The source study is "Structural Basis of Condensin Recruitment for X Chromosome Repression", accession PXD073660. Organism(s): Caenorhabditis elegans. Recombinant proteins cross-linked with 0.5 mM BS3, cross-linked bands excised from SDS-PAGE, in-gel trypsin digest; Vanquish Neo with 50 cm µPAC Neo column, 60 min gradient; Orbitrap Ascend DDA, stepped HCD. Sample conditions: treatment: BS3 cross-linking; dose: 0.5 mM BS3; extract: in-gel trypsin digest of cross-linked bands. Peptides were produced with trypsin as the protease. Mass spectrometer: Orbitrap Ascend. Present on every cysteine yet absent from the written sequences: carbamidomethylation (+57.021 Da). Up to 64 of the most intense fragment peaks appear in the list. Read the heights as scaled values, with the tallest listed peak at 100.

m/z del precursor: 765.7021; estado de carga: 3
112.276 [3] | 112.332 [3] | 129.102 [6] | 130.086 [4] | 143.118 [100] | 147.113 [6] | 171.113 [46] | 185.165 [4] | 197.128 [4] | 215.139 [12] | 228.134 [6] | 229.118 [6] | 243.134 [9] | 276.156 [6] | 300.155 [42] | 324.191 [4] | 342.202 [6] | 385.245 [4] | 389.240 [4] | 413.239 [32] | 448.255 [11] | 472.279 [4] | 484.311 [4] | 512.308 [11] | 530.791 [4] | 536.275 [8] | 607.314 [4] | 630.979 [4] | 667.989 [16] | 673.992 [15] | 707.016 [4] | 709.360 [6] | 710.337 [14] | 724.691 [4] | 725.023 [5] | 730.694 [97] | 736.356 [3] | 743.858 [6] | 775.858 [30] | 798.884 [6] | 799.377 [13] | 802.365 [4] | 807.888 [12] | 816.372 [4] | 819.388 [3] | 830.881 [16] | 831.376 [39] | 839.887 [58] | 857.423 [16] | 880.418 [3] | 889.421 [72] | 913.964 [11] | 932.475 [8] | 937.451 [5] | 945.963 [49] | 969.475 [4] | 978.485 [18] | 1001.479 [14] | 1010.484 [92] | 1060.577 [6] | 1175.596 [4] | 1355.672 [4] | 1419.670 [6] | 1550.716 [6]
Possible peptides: no peptide assigned